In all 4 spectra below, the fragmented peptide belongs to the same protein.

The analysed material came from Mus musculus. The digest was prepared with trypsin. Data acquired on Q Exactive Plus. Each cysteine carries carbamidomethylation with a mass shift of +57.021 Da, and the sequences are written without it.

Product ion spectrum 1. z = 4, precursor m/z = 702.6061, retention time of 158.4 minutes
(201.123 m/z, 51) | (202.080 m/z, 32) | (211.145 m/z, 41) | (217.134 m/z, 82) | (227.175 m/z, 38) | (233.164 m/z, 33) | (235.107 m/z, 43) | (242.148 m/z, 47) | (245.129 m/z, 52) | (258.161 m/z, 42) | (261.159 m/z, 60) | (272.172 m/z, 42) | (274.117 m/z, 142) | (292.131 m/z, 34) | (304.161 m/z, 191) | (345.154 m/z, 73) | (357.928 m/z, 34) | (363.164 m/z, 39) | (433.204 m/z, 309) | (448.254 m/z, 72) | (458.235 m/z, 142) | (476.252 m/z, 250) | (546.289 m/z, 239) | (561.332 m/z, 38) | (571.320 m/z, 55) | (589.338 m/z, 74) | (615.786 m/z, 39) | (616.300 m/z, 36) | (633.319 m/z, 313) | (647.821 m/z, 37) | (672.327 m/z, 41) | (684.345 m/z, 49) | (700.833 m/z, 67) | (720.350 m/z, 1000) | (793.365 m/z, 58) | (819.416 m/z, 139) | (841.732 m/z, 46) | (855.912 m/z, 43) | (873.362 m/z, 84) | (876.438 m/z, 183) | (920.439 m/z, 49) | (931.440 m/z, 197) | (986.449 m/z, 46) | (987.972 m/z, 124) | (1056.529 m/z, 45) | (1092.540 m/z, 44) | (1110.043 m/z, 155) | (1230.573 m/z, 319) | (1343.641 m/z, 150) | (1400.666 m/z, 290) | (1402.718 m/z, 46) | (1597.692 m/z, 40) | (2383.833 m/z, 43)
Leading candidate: IAGSFLPFLDEDRLEDLGVSSLEER
Certainty: 99%
Fragment matches:
(201.123 m/z, 51) = int. SL | (202.080 m/z, 32) = none | (211.145 m/z, 41) = int. LP | (217.134 m/z, 82) = int. PF-CO | (227.175 m/z, 38) = none | (233.164 m/z, 33) = int. FL-CO | (235.107 m/z, 43) = int. SF | (242.148 m/z, 47) = b3 | (245.129 m/z, 52) = int. PF | (258.161 m/z, 42) = none | (261.159 m/z, 60) = int. FL | (272.172 m/z, 42) = none | (274.117 m/z, 142) = int. GSF-H2O | (292.131 m/z, 34) = int. GSF | (304.161 m/z, 191) = y2 | (345.154 m/z, 73) = none | (357.928 m/z, 34) = none | (363.164 m/z, 39) = int. AGSF | (433.204 m/z, 309) = y3 | (448.254 m/z, 72) = a5 | (458.235 m/z, 142) = b5-H2O | (476.252 m/z, 250) = b5 | (546.289 m/z, 239) = y4 | (561.332 m/z, 38) = none | (571.320 m/z, 55) = b6-H2O | (589.338 m/z, 74) = b6 | (615.786 m/z, 39) = none | (616.300 m/z, 36) = y5-NH3 | (633.319 m/z, 313) = y5 | (647.821 m/z, 37) = none | (672.327 m/z, 41) = none | (684.345 m/z, 49) = none | (700.833 m/z, 67) = none | (720.350 m/z, 1000) = y6 | (793.365 m/z, 58) = none | (819.416 m/z, 139) = y7 | (841.732 m/z, 46) = none | (855.912 m/z, 43) = none | (873.362 m/z, 84) = none | (876.438 m/z, 183) = y8 | (920.439 m/z, 49) = none | (931.440 m/z, 197) = y16++ | (986.449 m/z, 46) = none | (987.972 m/z, 124) = y17++ | (1056.529 m/z, 45) = none | (1092.540 m/z, 44) = none | (1110.043 m/z, 155) = y19++ | (1230.573 m/z, 319) = none | (1343.641 m/z, 150) = none | (1400.666 m/z, 290) = none | (1402.718 m/z, 46) = none | (1597.692 m/z, 40) = none | (2383.833 m/z, 43) = none

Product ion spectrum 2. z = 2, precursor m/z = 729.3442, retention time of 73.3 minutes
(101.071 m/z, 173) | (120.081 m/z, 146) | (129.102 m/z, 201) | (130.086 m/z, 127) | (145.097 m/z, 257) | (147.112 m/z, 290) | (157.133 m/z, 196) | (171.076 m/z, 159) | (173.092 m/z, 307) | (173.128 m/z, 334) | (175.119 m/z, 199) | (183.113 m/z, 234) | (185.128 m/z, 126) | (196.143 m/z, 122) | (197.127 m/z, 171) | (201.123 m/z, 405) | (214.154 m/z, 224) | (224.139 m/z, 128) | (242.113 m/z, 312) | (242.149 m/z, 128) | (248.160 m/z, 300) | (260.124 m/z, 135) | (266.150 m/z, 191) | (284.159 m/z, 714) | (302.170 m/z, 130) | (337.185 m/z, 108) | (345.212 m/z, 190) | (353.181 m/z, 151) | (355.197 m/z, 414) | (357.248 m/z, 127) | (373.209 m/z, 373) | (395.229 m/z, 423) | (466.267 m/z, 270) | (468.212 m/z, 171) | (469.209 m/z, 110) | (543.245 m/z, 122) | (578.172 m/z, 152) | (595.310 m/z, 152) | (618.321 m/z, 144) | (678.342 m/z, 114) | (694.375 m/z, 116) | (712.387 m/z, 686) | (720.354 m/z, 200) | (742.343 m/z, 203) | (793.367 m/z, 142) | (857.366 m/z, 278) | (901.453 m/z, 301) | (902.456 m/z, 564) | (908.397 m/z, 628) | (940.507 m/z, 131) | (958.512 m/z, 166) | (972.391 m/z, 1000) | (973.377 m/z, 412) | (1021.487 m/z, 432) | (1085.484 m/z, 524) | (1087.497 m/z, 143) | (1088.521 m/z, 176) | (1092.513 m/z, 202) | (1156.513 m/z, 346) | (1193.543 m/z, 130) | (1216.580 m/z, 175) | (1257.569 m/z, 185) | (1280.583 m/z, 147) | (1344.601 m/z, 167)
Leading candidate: ISTAIDDM[Oxidation]EAFTK
Certainty: 99%
Fragment matches:
(101.071 m/z, 173) = none | (120.081 m/z, 146) = imm. F | (129.102 m/z, 201) = y1-H2O | (130.086 m/z, 127) = y1-NH3 | (145.097 m/z, 257) = int. TA-CO | (147.112 m/z, 290) = y1 | (157.133 m/z, 196) = int. AI-CO | (171.076 m/z, 159) = none | (173.092 m/z, 307) = int. TA | (173.128 m/z, 334) = a2 | (175.119 m/z, 199) = none | (183.113 m/z, 234) = b2-H2O | (185.128 m/z, 126) = int. AI | (196.143 m/z, 122) = none | (197.127 m/z, 171) = none | (201.123 m/z, 405) = b2 | (214.154 m/z, 224) = none | (224.139 m/z, 128) = none | (242.113 m/z, 312) = int. STA-H2O | (242.149 m/z, 128) = none | (248.160 m/z, 300) = y2 | (260.124 m/z, 135) = int. STA | (266.150 m/z, 191) = none | (284.159 m/z, 714) = b3-H2O | (302.170 m/z, 130) = b3 | (337.185 m/z, 108) = none | (345.212 m/z, 190) = a4 | (353.181 m/z, 151) = none | (355.197 m/z, 414) = b4-H2O | (357.248 m/z, 127) = none | (373.209 m/z, 373) = b4 | (395.229 m/z, 423) = y3 | (466.267 m/z, 270) = y4 | (468.212 m/z, 171) = none | (469.209 m/z, 110) = none | (543.245 m/z, 122) = y9++ | (578.172 m/z, 152) = none | (595.310 m/z, 152) = y5 | (618.321 m/z, 144) = none | (678.342 m/z, 114) = y6-CH4SO | (694.375 m/z, 116) = none | (712.387 m/z, 686) = none | (720.354 m/z, 200) = none | (742.343 m/z, 203) = y6 | (793.367 m/z, 142) = y7-CH4SO | (857.366 m/z, 278) = y7 | (901.453 m/z, 301) = none | (902.456 m/z, 564) = none | (908.397 m/z, 628) = y8-CH4SO | (940.507 m/z, 131) = none | (958.512 m/z, 166) = none | (972.391 m/z, 1000) = y8 | (973.377 m/z, 412) = none | (1021.487 m/z, 432) = y9-CH4SO | (1085.484 m/z, 524) = y9 | (1087.497 m/z, 143) = none | (1088.521 m/z, 176) = none | (1092.513 m/z, 202) = y10-CH4SO | (1156.513 m/z, 346) = y10 | (1193.543 m/z, 130) = none | (1216.580 m/z, 175) = none | (1257.569 m/z, 185) = y11 | (1280.583 m/z, 147) = none | (1344.601 m/z, 167) = y12

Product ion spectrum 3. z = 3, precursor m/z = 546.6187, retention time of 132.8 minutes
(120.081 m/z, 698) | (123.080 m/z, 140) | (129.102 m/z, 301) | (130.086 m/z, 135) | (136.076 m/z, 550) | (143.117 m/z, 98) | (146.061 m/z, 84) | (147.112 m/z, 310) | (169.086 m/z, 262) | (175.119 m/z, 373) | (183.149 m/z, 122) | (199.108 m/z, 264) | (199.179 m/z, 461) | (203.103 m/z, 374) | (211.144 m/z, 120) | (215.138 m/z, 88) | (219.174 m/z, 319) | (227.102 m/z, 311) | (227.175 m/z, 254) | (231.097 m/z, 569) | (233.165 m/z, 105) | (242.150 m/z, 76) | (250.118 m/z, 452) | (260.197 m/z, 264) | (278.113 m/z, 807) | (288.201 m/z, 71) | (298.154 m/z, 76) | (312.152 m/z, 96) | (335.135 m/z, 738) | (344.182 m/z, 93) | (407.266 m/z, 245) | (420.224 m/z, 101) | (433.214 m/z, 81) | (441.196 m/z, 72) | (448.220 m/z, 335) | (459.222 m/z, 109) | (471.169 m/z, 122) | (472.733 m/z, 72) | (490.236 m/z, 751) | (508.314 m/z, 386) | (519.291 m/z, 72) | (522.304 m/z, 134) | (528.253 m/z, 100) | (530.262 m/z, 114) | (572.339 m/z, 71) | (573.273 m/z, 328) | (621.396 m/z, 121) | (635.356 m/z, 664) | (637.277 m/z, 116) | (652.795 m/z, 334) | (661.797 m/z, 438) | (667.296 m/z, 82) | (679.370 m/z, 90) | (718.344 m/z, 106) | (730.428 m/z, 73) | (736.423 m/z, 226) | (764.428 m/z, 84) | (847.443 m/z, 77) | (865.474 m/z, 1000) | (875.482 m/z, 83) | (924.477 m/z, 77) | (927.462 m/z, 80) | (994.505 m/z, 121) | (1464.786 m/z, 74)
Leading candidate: NYGLVPEEDITFIK
Certainty: 99%
Fragment matches:
(120.081 m/z, 698) = imm. F | (123.080 m/z, 140) = none | (129.102 m/z, 301) = y1-H2O | (130.086 m/z, 135) = y1-NH3 | (136.076 m/z, 550) = imm. Y | (143.117 m/z, 98) = none | (146.061 m/z, 84) = none | (147.112 m/z, 310) = y1 | (169.086 m/z, 262) = none | (175.119 m/z, 373) = none | (183.149 m/z, 122) = none | (199.108 m/z, 264) = int. PE-CO | (199.179 m/z, 461) = none | (203.103 m/z, 374) = none | (211.144 m/z, 120) = none | (215.138 m/z, 88) = int. IT | (219.174 m/z, 319) = none | (227.102 m/z, 311) = int. PE | (227.175 m/z, 254) = none | (231.097 m/z, 569) = none | (233.165 m/z, 105) = none | (242.150 m/z, 76) = none | (250.118 m/z, 452) = a2 | (260.197 m/z, 264) = y2 | (278.113 m/z, 807) = b2 | (288.201 m/z, 71) = none | (298.154 m/z, 76) = none | (312.152 m/z, 96) = none | (335.135 m/z, 738) = b3 | (344.182 m/z, 93) = none | (407.266 m/z, 245) = y3 | (420.224 m/z, 101) = a4 | (433.214 m/z, 81) = none | (441.196 m/z, 72) = none | (448.220 m/z, 335) = b4 | (459.222 m/z, 109) = none | (471.169 m/z, 122) = int. PEED | (472.733 m/z, 72) = none | (490.236 m/z, 751) = none | (508.314 m/z, 386) = y4 | (519.291 m/z, 72) = none | (522.304 m/z, 134) = none | (528.253 m/z, 100) = none | (530.262 m/z, 114) = b5-NH3 | (572.339 m/z, 71) = none | (573.273 m/z, 328) = none | (621.396 m/z, 121) = y5 | (635.356 m/z, 664) = none | (637.277 m/z, 116) = none | (652.795 m/z, 334) = none | (661.797 m/z, 438) = none | (667.296 m/z, 82) = none | (679.370 m/z, 90) = none | (718.344 m/z, 106) = none | (730.428 m/z, 73) = none | (736.423 m/z, 226) = y6 | (764.428 m/z, 84) = none | (847.443 m/z, 77) = none | (865.474 m/z, 1000) = y7 | (875.482 m/z, 83) = none | (924.477 m/z, 77) = none | (927.462 m/z, 80) = none | (994.505 m/z, 121) = y8 | (1464.786 m/z, 74) = none

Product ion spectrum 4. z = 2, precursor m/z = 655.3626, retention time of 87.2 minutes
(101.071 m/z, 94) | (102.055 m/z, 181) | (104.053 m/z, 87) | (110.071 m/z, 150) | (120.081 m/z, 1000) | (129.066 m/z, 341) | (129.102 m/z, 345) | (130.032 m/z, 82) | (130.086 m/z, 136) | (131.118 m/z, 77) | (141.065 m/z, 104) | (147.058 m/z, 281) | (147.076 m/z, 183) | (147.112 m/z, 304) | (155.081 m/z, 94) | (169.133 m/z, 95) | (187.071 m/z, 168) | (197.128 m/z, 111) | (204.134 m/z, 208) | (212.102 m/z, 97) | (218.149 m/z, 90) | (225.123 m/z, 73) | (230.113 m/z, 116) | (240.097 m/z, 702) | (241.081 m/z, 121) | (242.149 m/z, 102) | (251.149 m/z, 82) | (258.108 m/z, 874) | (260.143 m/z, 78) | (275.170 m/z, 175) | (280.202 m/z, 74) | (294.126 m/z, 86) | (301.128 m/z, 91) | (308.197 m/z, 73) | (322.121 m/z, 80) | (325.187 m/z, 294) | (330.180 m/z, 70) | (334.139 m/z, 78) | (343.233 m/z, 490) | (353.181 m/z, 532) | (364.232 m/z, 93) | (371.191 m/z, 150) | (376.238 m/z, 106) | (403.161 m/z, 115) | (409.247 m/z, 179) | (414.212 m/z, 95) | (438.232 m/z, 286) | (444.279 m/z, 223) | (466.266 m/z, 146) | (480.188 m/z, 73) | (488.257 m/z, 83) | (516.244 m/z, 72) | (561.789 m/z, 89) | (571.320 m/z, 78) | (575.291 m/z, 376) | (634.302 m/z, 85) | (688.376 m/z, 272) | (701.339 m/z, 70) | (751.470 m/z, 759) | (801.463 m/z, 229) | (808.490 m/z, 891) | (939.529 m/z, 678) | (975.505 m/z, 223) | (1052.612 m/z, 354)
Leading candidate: EQIMGPPITPVK
Certainty: 99%
Fragment matches:
(101.071 m/z, 94) = imm. Q | (102.055 m/z, 181) = a1 | (104.053 m/z, 87) = imm. M | (110.071 m/z, 150) = none | (120.081 m/z, 1000) = none | (129.066 m/z, 341) = none | (129.102 m/z, 345) = y1-H2O | (130.032 m/z, 82) = none | (130.086 m/z, 136) = y1-NH3 | (131.118 m/z, 77) = none | (141.065 m/z, 104) = none | (147.058 m/z, 281) = none | (147.076 m/z, 183) = none | (147.112 m/z, 304) = y1 | (155.081 m/z, 94) = int. GP | (169.133 m/z, 95) = int. PV-CO | (187.071 m/z, 168) = none | (197.128 m/z, 111) = int. PV | (204.134 m/z, 208) = none | (212.102 m/z, 97) = none | (218.149 m/z, 90) = none | (225.123 m/z, 73) = none | (230.113 m/z, 116) = a2 | (240.097 m/z, 702) = b2-H2O | (241.081 m/z, 121) = b2-NH3 | (242.149 m/z, 102) = int. QI | (251.149 m/z, 82) = none | (258.108 m/z, 874) = b2 | (260.143 m/z, 78) = none | (275.170 m/z, 175) = none | (280.202 m/z, 74) = none | (294.126 m/z, 86) = none | (301.128 m/z, 91) = none | (308.197 m/z, 73) = int. PPI | (322.121 m/z, 80) = none | (325.187 m/z, 294) = none | (330.180 m/z, 70) = none | (334.139 m/z, 78) = none | (343.233 m/z, 490) = y3 | (353.181 m/z, 532) = b3-H2O | (364.232 m/z, 93) = none | (371.191 m/z, 150) = b3 | (376.238 m/z, 106) = y7++ | (403.161 m/z, 115) = none | (409.247 m/z, 179) = int. PPIT | (414.212 m/z, 95) = none | (438.232 m/z, 286) = none | (444.279 m/z, 223) = y4 | (466.266 m/z, 146) = none | (480.188 m/z, 73) = none | (488.257 m/z, 83) = none | (516.244 m/z, 72) = none | (561.789 m/z, 89) = none | (571.320 m/z, 78) = none | (575.291 m/z, 376) = none | (634.302 m/z, 85) = none | (688.376 m/z, 272) = none | (701.339 m/z, 70) = none | (751.470 m/z, 759) = y7 | (801.463 m/z, 229) = none | (808.490 m/z, 891) = y8 | (939.529 m/z, 678) = y9 | (975.505 m/z, 223) = none | (1052.612 m/z, 354) = y10

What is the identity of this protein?
Deoxynucleoside triphosphate triphosphohydrolase SAMHD1 (Samhd1, Q60710).

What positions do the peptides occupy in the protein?
IAGSFLPFLDEDRLEDLGVSSLEER (105-129), NYGLVPEEDITFIK (288-301), EQIMGPPITPVK (302-313), ISTAIDDMEAFTK (452-464).

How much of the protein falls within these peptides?
64 of 658 residues; coverage 10%.